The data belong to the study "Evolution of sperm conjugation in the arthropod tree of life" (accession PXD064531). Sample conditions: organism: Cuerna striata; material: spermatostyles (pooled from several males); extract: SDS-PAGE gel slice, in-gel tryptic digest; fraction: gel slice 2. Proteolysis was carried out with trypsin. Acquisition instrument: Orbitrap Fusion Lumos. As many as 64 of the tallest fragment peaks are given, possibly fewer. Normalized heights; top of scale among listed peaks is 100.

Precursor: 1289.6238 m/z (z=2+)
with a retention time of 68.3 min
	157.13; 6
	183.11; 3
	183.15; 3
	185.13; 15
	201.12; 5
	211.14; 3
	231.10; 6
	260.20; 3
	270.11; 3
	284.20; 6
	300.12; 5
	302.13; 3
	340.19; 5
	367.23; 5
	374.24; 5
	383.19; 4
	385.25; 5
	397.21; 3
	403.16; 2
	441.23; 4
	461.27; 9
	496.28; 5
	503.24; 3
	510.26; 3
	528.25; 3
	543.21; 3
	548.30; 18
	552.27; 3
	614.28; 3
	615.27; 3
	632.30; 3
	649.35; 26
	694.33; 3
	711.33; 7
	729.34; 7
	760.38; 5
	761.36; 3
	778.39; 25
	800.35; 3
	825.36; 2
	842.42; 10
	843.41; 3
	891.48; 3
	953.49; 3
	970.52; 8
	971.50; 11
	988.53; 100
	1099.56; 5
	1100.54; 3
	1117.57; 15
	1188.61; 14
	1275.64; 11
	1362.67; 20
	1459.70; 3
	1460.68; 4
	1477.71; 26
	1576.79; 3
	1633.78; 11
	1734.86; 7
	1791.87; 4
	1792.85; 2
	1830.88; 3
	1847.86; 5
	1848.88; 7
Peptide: ALVTESEGGTGVDSSAEPIETSSNIK 99%
Monoisotopic mass: 2577.2294 Da
Share of listed intensity explained: 83%
Bonds covered: 21 of 25
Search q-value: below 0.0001
Residues whose order the peaks leave open: A1-L2, E5-E7, I25-K26
Peak assignments: 988.53 (y9), 1477.71 (y14), 649.35 (y6), 778.39 (y7), 1362.67 (y13), 548.30 (y5), 185.13 (b2), 1117.57 (y10), 1188.61 (y11), 1275.64 (y12), 1633.78 (y16), 971.50 (y9-NH3), 461.27 (y4), 970.52 (y9-H2O), 1848.88 (y19), 1734.86 (y17), 284.20 (b3), 231.10 (int(TE)), 157.13 (a2), 201.12 (int(VT)), 367.23 (b4-H2O), 340.19 (int(EPI)), 496.28 (b5-H2O), 374.24 (y3), 760.38 (y7-H2O), 385.25 (b4), 1099.56 (y10-H2O), 1460.68 (y14-NH3), 1791.87 (y18), 441.23 (int(PIET)), 302.13 (int(VDS)), 891.48 (y8), 1100.54 (y10-NH3), 761.36 (y7-NH3), 211.14 (int(PI)), 1576.79 (y15), 260.20 (y2), 1830.88 (y19-H2O), 183.15 (int(PI-CO)), 183.11 (int(VT-H2O)), 1459.70 (y14-H2O)